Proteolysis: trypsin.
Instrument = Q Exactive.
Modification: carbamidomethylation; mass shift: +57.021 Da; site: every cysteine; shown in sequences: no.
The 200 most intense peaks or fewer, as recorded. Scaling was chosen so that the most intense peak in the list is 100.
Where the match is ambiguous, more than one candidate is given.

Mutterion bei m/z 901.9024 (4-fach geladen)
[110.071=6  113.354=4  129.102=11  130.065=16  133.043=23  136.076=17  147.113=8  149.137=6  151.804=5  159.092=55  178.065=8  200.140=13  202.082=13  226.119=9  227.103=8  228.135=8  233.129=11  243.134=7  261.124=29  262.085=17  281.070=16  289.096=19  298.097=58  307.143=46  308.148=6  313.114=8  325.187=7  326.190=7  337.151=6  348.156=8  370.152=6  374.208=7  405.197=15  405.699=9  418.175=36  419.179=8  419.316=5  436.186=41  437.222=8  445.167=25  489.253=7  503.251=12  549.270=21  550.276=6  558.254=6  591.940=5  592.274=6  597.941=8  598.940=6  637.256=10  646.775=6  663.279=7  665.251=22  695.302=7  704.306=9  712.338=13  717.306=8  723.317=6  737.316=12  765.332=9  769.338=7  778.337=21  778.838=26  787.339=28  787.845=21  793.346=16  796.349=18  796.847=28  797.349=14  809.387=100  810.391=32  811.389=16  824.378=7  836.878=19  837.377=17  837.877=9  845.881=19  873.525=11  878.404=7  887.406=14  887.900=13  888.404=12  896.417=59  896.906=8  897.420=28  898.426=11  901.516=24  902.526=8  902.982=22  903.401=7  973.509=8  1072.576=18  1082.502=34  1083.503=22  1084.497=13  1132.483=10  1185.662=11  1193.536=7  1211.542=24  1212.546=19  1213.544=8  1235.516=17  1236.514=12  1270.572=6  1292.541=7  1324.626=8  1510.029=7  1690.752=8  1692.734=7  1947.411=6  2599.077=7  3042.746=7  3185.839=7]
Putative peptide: CHFGYKPETDGPTTVTCQSNLEWSPYIECK
Estimated confidence: 99%
Mods: only the fixed ones
Monoisotopic mass: 3603.5745 Da
Precursor mass error: +1.7 ppm
Explained intensity: 77%
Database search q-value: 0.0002
Precursor neutral mass: 3603.580 Da
Order taken from the database: C1-H2, G4-Y5, P7-D10, C17-N20
Peak assignments:
110.071  imm H
129.102  y1-H2O
133.043  a1
136.076  imm Y
147.113  y1
159.092  imm W
200.140  internal NL-CO
202.082  internal SN
227.103  internal PE
228.135  internal NL
233.129  internal PY-CO
243.134  internal LE
261.124  internal PY
262.085  internal TC
289.096  internal CQ
298.097  b2
307.143  y2
308.148  y2+i
348.156  y5-NH3^2
374.208  internal PYI
405.197  y6^2
405.699  y6^2+i
418.175  y3-H2O
419.179  y3-H2O+i
436.186  y3
445.167  b3
503.251  internal PYIE
549.270  y4
550.276  y4+i
597.941  b16^3
637.256  a5
646.775  b11^2
663.279  internal PYIEC
665.251  b5
695.302  b12^2
712.338  y5
737.316  b13-NH3^2
787.339  b14-H2O^2
787.845  b14-H2O^2+i
793.346  b6
796.349  b14^2
796.847  b14^2+i
797.349  b14^2+2i
809.387  y6
810.391  y6+i
811.389  y6+2i
836.878  b15-H2O^2
837.377  b15-H2O^2+i
837.877  b15-H2O^2+2i
845.881  b15^2
878.404  y7-H2O
887.406  b16-H2O^2
887.900  b16-H2O^2+i
888.404  b16-H2O^2+2i
896.417  y7
897.420  y7+i
898.426  y7+2i
1082.502  y8
1083.503  y8+i
1084.497  y8+2i
1132.483  b20-NH3^2
1193.536  y9-H2O
1211.542  y9
1212.546  y9+i
1213.544  y9+2i
1235.516  b10
1236.514  b10+i
1292.541  b11
1324.626  y10
1690.752  b15